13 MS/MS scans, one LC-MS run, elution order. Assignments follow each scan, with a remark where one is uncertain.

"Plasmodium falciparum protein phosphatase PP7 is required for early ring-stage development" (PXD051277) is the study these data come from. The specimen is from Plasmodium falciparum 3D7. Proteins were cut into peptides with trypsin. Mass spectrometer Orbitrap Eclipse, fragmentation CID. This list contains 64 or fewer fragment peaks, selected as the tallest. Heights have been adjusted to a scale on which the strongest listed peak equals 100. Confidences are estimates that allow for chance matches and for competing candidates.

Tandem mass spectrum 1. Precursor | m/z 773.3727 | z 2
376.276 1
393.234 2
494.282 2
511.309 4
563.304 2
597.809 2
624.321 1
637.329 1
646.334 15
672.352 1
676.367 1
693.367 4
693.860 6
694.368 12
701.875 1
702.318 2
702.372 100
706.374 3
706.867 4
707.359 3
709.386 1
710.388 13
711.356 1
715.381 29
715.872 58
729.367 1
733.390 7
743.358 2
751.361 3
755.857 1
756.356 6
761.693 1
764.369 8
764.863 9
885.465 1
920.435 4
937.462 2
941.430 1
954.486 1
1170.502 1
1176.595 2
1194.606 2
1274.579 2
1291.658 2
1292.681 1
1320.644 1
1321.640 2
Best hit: [TMT6plex]-YTS[Phospho]RTNNQPR - probable, 90%
Error: +0.6 ppm
Observed mass: 1544.731 Da
Ions assigned: 393.23 b1, 494.28 b2, 563.30 b3-H3PO4, 637.33 b9-H3PO4²⁺, 711.36 y6-H2O, 729.37 y6, 764.37 precursor-H2O²⁺, 764.86 precursor-NH3²⁺, 885.47 y7, 954.49 y8-H3PO4, 1176.60 b8-H3PO4, 1274.58 b8

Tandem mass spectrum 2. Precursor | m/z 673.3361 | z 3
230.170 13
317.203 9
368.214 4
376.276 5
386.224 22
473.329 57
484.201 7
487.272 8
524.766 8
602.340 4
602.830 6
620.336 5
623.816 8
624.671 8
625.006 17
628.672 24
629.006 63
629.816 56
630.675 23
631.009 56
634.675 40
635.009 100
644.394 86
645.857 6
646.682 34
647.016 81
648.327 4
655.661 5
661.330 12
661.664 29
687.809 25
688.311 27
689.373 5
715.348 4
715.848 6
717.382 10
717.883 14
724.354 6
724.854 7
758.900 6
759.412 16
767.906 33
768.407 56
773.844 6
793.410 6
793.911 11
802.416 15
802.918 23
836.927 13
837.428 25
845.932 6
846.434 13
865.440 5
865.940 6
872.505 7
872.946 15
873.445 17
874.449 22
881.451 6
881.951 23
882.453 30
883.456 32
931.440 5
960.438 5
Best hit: [TMT6plex]-SS[Phospho]TGSSSSRLDGNPK[TMT6plex] - probable, 90%
Error: -0.9 ppm
Observed mass: 2016.986 Da
Ions assigned: 230.17 cleaved tag, 317.20 b1, 376.28 y1, 386.22 b2-H3PO4, 473.33 y2, 484.20 b2, 487.27 b3-H3PO4, 524.77 b9-H3PO4²⁺, 644.39 y4, 687.81 b11²⁺, 688.31 b11²⁺ iso1, 717.38 y12²⁺, 717.88 y12²⁺ iso1, 724.35 b13-H3PO4²⁺, 724.85 b13-H3PO4²⁺ iso1, 758.90 y13-H2O²⁺, 767.91 y13²⁺, 768.41 y13²⁺ iso1, 802.42 y14-H3PO4²⁺, 802.92 y14-H3PO4²⁺ iso1, 872.51 y6

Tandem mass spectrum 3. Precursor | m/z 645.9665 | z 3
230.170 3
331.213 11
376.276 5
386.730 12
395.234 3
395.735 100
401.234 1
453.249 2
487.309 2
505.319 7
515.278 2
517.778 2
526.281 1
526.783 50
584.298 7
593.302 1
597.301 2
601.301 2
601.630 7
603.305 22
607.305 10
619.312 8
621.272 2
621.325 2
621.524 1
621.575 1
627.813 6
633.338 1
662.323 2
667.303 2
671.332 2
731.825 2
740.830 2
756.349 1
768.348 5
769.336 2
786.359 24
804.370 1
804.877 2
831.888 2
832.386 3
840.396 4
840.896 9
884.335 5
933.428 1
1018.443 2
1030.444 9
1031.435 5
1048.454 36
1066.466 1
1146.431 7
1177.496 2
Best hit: [TMT6plex]-GNNS[Phospho]SDFDEREK[TMT6plex] - probable, 90%; alternatively [TMT6plex]-GNNSS[Phospho]DFDEREK[TMT6plex] - unlikely, 5%
Error: -0.0 ppm
Observed mass: 1934.878 Da
Ions assigned for the leading candidate: 230.17 cleaved tag, 331.21 y3²⁺, 376.28 y1, 386.73 y4-H2O²⁺, 395.74 y4²⁺, 401.23 b2, 453.25 y5²⁺, 487.31 y2-H2O, 505.32 y2, 515.28 b3, 517.78 y6-H2O²⁺, 526.78 y6²⁺, 584.30 y7²⁺, 627.81 y8²⁺, 662.32 y9-H3PO4²⁺, 667.30 b10-H3PO4²⁺, 671.33 b5-H3PO4, 731.83 b11-H3PO4²⁺, 786.36 b6-H3PO4, 884.34 b6, 933.43 b7-H3PO4, 1048.45 b8-H3PO4, 1146.43 b8, 1177.50 b9-H3PO4

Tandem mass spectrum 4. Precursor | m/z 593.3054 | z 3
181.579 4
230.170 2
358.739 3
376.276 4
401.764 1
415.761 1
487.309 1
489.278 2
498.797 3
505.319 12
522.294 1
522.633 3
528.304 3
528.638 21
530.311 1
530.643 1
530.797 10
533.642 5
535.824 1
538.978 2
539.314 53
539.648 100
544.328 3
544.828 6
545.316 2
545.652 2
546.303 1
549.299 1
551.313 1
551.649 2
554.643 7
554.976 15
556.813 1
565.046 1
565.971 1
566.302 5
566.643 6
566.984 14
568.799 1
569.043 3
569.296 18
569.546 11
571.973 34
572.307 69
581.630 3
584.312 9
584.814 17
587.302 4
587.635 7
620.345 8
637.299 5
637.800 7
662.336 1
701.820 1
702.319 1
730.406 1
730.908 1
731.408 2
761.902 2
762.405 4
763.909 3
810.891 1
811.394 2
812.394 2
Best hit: [TMT6plex]-K[TMT6plex]ENM[Oxidation]T[Phospho]DEK[TMT6plex] - probable, 90%
Error: +0.3 ppm
Observed mass: 1776.894 Da
Ions assigned: 230.17 cleaved tag, 358.74 b2²⁺, 376.28 y1, 415.76 b3²⁺, 487.31 y2-H2O, 489.28 b4²⁺, 505.32 y2, 530.80 b5-H3PO4²⁺, 571.97 precursor-CH4SO³⁺, 572.31 precursor-CH4SO³⁺ iso1, 587.30 precursor-H2O³⁺, 587.64 precursor-NH3³⁺, 620.35 y3, 637.30 b6²⁺, 637.80 b6²⁺ iso1, 701.82 b7²⁺, 702.32 b7²⁺ iso1

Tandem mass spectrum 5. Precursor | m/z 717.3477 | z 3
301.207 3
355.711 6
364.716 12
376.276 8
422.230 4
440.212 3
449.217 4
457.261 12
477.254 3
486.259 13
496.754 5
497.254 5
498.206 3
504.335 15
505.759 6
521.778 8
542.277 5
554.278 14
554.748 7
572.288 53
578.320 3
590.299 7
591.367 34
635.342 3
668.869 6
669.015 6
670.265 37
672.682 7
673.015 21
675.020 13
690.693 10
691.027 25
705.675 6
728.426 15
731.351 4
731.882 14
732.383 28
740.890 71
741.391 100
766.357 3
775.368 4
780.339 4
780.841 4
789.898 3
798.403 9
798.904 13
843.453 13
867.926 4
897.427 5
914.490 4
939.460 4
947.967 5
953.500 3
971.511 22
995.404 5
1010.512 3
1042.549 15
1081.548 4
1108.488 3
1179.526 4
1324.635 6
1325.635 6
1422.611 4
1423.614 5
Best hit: [TMT6plex]-ASS[Phospho]DPNNLAGADHSQK[TMT6plex] - possible, 60%; alternatively [TMT6plex]-AS[Phospho]SDPNNLAGADHSQK[TMT6plex] - unlikely, 35%
Observed mass: 2149.021 Da
Ions assigned for the leading candidate: 301.21 b1, 355.71 y4-H2O²⁺, 364.72 y4²⁺, 376.28 y1, 422.23 y5²⁺, 457.26 b3-H3PO4, 477.25 y7-H2O²⁺, 486.26 y7²⁺, 504.34 y2, 521.78 y8²⁺, 572.29 b4-H3PO4, 578.32 y9²⁺, 591.37 y3, 635.34 y10²⁺, 670.27 b4, 728.43 y4, 731.35 b13-H3PO4²⁺, 731.88 y12-H2O²⁺, 732.38 y12-NH3²⁺, 740.89 y12²⁺, 741.39 y12²⁺ iso1, 780.34 b13²⁺, 780.84 b13²⁺ iso1, 798.40 y13²⁺, 798.90 y13²⁺ iso1, 843.45 y5, 897.43 b7-H3PO4, 914.49 y6, 953.50 y7-H2O, 971.51 y7, 995.40 b7, 1010.51 b8-H3PO4, 1042.55 y8, 1081.55 b9-H3PO4, 1108.49 b8, 1179.53 b9, 1324.64 b12-H3PO4, 1325.64 b12-H3PO4 iso1, 1422.61 b12, 1423.61 b12 iso1

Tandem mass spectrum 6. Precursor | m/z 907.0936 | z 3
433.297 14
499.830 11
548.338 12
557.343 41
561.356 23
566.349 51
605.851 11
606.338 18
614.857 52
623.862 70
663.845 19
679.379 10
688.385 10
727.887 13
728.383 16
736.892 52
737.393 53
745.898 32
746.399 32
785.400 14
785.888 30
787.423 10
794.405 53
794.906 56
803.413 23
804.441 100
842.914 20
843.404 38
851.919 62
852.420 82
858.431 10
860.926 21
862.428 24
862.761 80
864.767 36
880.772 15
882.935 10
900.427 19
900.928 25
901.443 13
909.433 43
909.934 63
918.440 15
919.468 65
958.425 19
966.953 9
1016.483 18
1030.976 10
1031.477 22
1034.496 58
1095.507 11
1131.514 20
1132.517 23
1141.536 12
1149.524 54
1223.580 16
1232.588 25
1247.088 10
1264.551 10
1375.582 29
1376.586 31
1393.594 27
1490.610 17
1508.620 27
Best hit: [TMT6plex]-K[TMT6plex]RVSS[Phospho]DDEDDDDNEQGK[TMT6plex] - likely, 70%; alternatively [TMT6plex]-K[TMT6plex]RVS[Phospho]SDDEDDDDNEQGK[TMT6plex] - unlikely, 30%
Observed mass: 2718.259 Da
Ions assigned for the leading candidate: 433.30 y2, 499.83 b5-H3PO4²⁺, 557.34 b6-H3PO4²⁺, 561.36 y3, 606.34 b6²⁺, 614.86 b7-H3PO4²⁺, 663.85 b7²⁺, 679.38 b8-H3PO4²⁺, 736.89 b9-H3PO4²⁺, 737.39 b9-H3PO4²⁺ iso1, 787.42 y5-NH3, 794.41 b10-H3PO4²⁺, 794.91 b10-H3PO4²⁺ iso1, 804.44 y5, 851.92 b11-H3PO4²⁺, 852.42 b11-H3PO4²⁺ iso1, 909.43 b12-H3PO4²⁺, 909.93 b12-H3PO4²⁺ iso1, 919.47 y6, 958.43 b12²⁺, 1016.48 y7-H2O, 1030.98 b14-H3PO4²⁺, 1031.48 b14-H3PO4²⁺ iso1, 1034.50 y7, 1131.51 y8-H2O, 1132.52 y8-H2O iso1, 1149.52 y8, 1264.55 y9, 1375.58 y10-H2O, 1376.59 y10-H2O iso1, 1393.59 y10, 1490.61 y11-H2O, 1508.62 y11

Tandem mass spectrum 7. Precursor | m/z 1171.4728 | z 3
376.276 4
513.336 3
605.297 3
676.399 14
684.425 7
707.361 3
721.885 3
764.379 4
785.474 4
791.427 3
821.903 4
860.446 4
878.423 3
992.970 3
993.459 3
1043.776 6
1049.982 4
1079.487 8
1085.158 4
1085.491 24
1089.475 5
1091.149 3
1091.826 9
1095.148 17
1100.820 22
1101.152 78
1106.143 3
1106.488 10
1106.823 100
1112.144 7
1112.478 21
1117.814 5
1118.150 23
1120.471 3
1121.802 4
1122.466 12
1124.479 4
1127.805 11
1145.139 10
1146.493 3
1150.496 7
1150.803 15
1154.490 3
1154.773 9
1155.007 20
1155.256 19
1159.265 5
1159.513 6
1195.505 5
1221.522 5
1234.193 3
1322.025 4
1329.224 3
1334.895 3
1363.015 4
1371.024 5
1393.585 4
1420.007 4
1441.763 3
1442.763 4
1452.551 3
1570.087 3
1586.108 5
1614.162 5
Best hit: [TMT6plex]-NPNS[Phospho]YNNNNNM[Oxidation]NSYYSHNSS[Phospho]DYHK[TMT6plex] - unlikely, 25%; alternatively [TMT6plex]-NPNSYNNNNNM[Oxidation]NSYYS[Phospho]HNSS[Phospho]DYHK[TMT6plex] - unlikely, 15%; alternatively [TMT6plex]-NPNSYNNNNNM[Oxidation]NS[Phospho]YYSHNSS[Phospho]DYHK[TMT6plex] - unlikely, 10%; alternatively [TMT6plex]-NPNSYNNNNNM[Oxidation]NSYYSHNS[Phospho]S[Phospho]DYHK[TMT6plex] - unlikely, 5%
Observed mass: 3511.397 Da
Ions assigned for the leading candidate: 376.28 y1, 513.34 y2, 676.40 y3, 791.43 y4, 860.45 y5-H3PO4

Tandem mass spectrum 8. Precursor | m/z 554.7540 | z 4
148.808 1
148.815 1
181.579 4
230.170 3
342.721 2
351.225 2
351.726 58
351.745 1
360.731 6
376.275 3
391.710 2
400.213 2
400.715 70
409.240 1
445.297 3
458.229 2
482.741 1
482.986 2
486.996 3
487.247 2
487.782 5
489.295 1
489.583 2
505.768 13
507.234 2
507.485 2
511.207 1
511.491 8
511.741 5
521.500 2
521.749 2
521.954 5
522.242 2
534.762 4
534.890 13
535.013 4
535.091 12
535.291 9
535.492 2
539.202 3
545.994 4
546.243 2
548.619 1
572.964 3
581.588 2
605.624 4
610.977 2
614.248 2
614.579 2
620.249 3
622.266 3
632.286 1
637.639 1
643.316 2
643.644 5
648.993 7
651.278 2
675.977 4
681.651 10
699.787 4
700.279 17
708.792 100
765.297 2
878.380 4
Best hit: [Acetyl]-MNNHIC[Carbamidomethyl]AFRDDTRS[Phospho]K[TMT6plex] - probable, 95%
Error: +0.1 ppm
Observed mass: 2214.987 Da
Ions assigned: 230.17 cleaved tag, 351.73 y4-H3PO4²⁺, 376.28 y1, 391.71 y4-H2O²⁺, 400.72 y4²⁺, 409.24 y5-H3PO4²⁺, 445.30 y2-H3PO4, 458.23 y5²⁺, 511.21 a4, 511.49 y14⁴⁺, 511.74 y14⁴⁺ iso1, 522.24 y10³⁺, 539.20 b4, 605.62 y12³⁺, 614.25 b14³⁺, 614.58 b14³⁺ iso1, 643.64 y13³⁺, 651.28 b10²⁺, 681.65 y14³⁺, 699.79 b11-H2O²⁺, 700.28 b11-NH3²⁺, 708.79 b11²⁺

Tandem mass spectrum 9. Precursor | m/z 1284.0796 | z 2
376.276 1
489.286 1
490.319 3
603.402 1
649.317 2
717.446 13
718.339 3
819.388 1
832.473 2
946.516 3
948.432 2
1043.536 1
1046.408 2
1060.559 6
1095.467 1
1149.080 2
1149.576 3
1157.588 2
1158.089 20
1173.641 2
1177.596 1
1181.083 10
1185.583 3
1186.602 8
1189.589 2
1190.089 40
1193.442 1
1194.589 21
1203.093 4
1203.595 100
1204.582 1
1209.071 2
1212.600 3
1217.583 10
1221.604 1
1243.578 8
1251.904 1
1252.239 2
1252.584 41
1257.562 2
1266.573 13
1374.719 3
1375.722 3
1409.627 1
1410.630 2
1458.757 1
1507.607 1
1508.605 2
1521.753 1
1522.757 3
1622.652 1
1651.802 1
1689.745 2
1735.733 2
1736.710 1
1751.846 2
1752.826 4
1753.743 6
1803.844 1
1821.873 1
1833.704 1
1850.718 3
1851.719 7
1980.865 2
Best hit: [TMT6plex]-STAC[Carbamidomethyl]S[Phospho]TEM[Oxidation]SNINNDNINK[TMT6plex] - probable, 85%
Error: +0.0 ppm
Observed mass: 2566.145 Da
Ions assigned: 376.28 y1, 489.29 b3, 490.32 y2, 603.40 y3, 649.32 b4, 717.45 y4, 718.34 b5-H3PO4, 819.39 b6-H3PO4, 832.47 y5, 946.52 y6, 948.43 b7-H3PO4, 1043.54 y7-NH3, 1046.41 b7, 1060.56 y7, 1095.47 b8-H3PO4, 1173.64 y8, 1193.44 b8, 1374.72 y10, 1375.72 y10 iso1, 1409.63 b11-H3PO4, 1410.63 b11-H3PO4 iso1, 1507.61 b11, 1508.61 b11 iso1, 1521.75 y11, 1751.85 y13, 1850.72 b14

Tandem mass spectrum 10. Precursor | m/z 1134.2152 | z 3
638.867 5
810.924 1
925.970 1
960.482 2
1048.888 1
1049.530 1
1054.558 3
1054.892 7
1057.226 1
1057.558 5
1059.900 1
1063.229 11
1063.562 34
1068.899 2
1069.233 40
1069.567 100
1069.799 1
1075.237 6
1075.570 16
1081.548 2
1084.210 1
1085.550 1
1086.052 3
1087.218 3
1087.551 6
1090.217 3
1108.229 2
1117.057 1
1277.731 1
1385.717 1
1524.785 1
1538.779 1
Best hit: [TMT6plex]-SK[TMT6plex]TS[Phospho]EALES[Phospho]TENNDK[TMT6plex]GNEENK[TMT6plex] - unlikely, 15%; alternatively [TMT6plex]-S[Phospho]K[TMT6plex]TSEALES[Phospho]TENNDK[TMT6plex]GNEENK[TMT6plex] - unlikely, 10%; alternatively [TMT6plex]-S[Phospho]K[TMT6plex]TS[Phospho]EALESTENNDK[TMT6plex]GNEENK[TMT6plex] - unlikely, 5%; alternatively [TMT6plex]-SK[TMT6plex]TS[Phospho]EALEST[Phospho]ENNDK[TMT6plex]GNEENK[TMT6plex] - unlikely, 5%
Observed mass: 3399.624 Da
Ions assigned for the leading candidate: 638.87 y7²⁺

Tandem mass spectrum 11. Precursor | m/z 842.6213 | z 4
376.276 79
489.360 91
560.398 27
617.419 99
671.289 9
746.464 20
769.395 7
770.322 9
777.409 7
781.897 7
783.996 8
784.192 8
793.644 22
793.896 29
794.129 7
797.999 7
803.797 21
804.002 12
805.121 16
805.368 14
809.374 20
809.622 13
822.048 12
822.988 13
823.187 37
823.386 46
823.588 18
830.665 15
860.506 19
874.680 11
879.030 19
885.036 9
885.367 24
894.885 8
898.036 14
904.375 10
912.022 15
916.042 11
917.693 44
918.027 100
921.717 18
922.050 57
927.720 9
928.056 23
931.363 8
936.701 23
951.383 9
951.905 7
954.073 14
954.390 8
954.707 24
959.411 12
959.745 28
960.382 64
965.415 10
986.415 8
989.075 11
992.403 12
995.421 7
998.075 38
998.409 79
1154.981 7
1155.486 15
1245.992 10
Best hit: [TMT6plex]-DNNYTHHDDHFYNSS[Phospho]SYTNEGAIK[TMT6plex] - unlikely, 25%; alternatively [TMT6plex]-DNNYTHHDDHFYNSSS[Phospho]YTNEGAIK[TMT6plex] - unlikely, 20%; alternatively [TMT6plex]-DNNYTHHDDHFYNSSSY[Phospho]TNEGAIK[TMT6plex] - unlikely, 20%; alternatively [TMT6plex]-DNNYTHHDDHFYNS[Phospho]SSYTNEGAIK[TMT6plex] - unlikely, 15%
Observed mass: 3366.456 Da
Ions assigned for the leading candidate: 376.28 y1, 489.36 y2, 560.40 y3, 617.42 y4, 671.29 b9²⁺, 746.46 y5, 860.51 y6, 874.68 b19³⁺, 894.89 b12²⁺, 917.69 b20³⁺, 918.03 b20³⁺ iso1, 936.70 b21³⁺, 951.91 b13²⁺, 960.38 b22³⁺, 986.42 b14-H2O²⁺, 995.42 b14²⁺, 998.08 b23³⁺, 998.41 b23³⁺ iso1, 1154.98 b17-H3PO4²⁺, 1155.49 b17-H3PO4²⁺ iso1

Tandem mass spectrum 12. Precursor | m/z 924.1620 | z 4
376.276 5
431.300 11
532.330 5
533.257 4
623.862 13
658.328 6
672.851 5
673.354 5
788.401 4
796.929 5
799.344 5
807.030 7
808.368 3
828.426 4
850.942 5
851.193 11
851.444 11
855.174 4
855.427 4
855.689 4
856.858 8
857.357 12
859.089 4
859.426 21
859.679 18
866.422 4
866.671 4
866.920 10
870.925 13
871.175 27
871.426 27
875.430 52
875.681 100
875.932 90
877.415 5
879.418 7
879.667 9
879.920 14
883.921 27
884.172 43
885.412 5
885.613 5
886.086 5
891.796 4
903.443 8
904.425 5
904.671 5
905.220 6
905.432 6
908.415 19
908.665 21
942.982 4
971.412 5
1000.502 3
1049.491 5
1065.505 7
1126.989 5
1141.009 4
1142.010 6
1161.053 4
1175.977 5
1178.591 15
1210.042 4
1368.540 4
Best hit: [TMT6plex]-DESNLNYLHS[Phospho]DDEVFM[Oxidation]DNS[Phospho]SDQK[TMT6plex]K[TMT6plex] - likely, 75%; alternatively [TMT6plex]-DESNLNYLHS[Phospho]DDEVFM[Oxidation]DNSS[Phospho]DQK[TMT6plex]K[TMT6plex] - unlikely, 10%
Observed mass: 3692.619 Da
Ions assigned for the leading candidate: 376.28 y1, 431.30 y3²⁺, 532.33 y5²⁺, 623.86 y7-H3PO4²⁺, 658.33 b9²⁺, 672.85 y7²⁺, 673.35 y7²⁺ iso1, 788.40 b5, 799.34 b11²⁺, 828.43 y10-H3PO4²⁺, 856.86 b12²⁺, 857.36 b12²⁺ iso1, 877.42 y10²⁺, 885.41 b6-NH3, 1065.51 b7, 1141.01 y15-H3PO4²⁺, 1178.59 b8

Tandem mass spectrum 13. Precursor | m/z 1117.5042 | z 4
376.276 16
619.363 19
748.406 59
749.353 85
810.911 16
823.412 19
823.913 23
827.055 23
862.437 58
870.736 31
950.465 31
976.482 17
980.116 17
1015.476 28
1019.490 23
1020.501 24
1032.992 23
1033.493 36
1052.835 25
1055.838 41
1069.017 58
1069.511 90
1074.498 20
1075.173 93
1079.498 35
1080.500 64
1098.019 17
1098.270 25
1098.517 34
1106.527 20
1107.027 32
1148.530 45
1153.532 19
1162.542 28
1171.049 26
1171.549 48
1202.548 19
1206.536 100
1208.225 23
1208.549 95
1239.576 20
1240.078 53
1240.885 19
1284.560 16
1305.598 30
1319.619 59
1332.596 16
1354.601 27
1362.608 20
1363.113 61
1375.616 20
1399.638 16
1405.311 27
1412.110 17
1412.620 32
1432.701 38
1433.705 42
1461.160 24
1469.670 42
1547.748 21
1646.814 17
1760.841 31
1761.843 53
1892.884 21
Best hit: [TMT6plex]-SETSDINDDLINVDMHEFSNNEK[TMT6plex]DES[Phospho]SDENEK[TMT6plex] - probable, 95%; alternatively [TMT6plex]-SETSDINDDLINVDMHEFSNNEK[TMT6plex]DESS[Phospho]DENEK[TMT6plex] - unlikely, 5%
Error: +0.9 ppm
Observed mass: 4465.988 Da
Ions assigned for the leading candidate: 376.28 y1, 619.36 y3, 748.41 y4, 749.35 b5, 810.91 y10-H3PO4²⁺, 862.44 b6, 950.47 y6, 976.48 b7, 1019.49 y7-H3PO4, 1020.50 y7-H3PO4 iso1, 1032.99 y14-H3PO4²⁺, 1033.49 y14-H3PO4²⁺ iso1, 1074.50 b24³⁺, 1079.50 b17²⁺, 1106.53 y15-H3PO4²⁺, 1107.03 y15-H3PO4²⁺ iso1, 1148.53 y8-H3PO4, 1171.05 y16-H3PO4²⁺, 1171.55 y16-H3PO4²⁺ iso1, 1206.54 b9, 1239.58 y17-H3PO4²⁺, 1240.08 y17-H3PO4²⁺ iso1, 1319.62 b10, 1362.61 y19-H3PO4²⁺, 1363.11 y19-H3PO4²⁺ iso1, 1432.70 b11, 1433.71 b11 iso1, 1760.84 b14, 1761.84 b14 iso1